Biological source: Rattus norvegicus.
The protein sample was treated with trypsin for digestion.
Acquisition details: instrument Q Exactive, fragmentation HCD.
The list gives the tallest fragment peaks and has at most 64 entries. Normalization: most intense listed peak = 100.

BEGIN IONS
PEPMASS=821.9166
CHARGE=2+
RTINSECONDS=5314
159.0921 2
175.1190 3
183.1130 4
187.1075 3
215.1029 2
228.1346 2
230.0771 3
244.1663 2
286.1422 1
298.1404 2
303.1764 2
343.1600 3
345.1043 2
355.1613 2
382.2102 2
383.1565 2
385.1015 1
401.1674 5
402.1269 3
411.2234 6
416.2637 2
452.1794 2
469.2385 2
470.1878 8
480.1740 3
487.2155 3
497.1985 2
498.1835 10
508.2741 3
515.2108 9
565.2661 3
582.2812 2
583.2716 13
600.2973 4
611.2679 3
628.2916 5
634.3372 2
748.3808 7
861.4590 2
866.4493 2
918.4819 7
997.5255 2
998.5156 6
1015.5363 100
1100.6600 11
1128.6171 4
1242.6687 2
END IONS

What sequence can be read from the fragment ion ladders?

Precursor m/z 821.9166, charge 2+, neutral mass 1641.819 Da.

y series (read from the C-terminus; start 19.018, water plus a proton):
y1 175.1190: +156.1012 = R
y2 303.1764: +128.0574 = Q
y3 416.2637: +113.0873 = L/I
y5 634.3372: +218.0735 = a gap (could be A + M(+15.99), or M + S, in either order)
y6 748.3808: +114.0436 = N
y7 861.4590: +113.0782 = L/I
y8 918.4819: +57.0229 = G
y9 1015.5363: +97.0544 = P
y10 1128.6171: +113.0808 = L/I
y11 1242.6687: +114.0516 = N
What is left from the last y ion to MH+: 400.16 = residues not identified by this step

The b-ion series, read from the N-terminus, with a start of 1.007 (one proton):
b? 286.1422: +285.1349 = a gap (could be E + R, or V + W, in either order)
b? 401.1674: +115.0252 = D
b? 515.2108: +114.0434 = N
b? 628.2916: +113.0808 = L/I

The steps fix [gap 285.1349]DNLPGLN[gap 218.0735]LQR, where a mass stands for residues that they leave open. Any L could be I.

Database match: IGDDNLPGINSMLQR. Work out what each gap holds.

IGD weighs 285.132, for the gap of 285.1349.
SM weighs 218.073, for the gap of 218.0735.
The whole peptide comes to 1641.814 Da, against 1641.819 measured.

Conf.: 0.99
Fragment assignments: y9 = 1015.5363; b5-NH3 = 498.1835; b5 = 515.2108; y6 = 748.3808; y8 = 918.4819; y9-NH3 = 998.5156; b4 = 401.1674; b6 = 628.2916; y10 = 1128.6171; a6 = 600.2973; int. DN = 230.0771; a5 = 487.2155; int. GDDN = 402.1269; y1 = 175.1190; y9 2+ = 508.2741; int. DNL = 343.1600; b6-NH3 = 611.2679; y5 = 634.3372; int. DDN = 345.1043; int. NL = 228.1346; y9-H2O = 997.5255; y3 = 416.2637; b4-H2O = 383.1565; y11 = 1242.6687; y7 = 861.4590; int. PGINS = 469.2385; b5-H2O = 497.1985; y2 = 303.1764; int. NLPG = 382.2102; b3 = 286.1422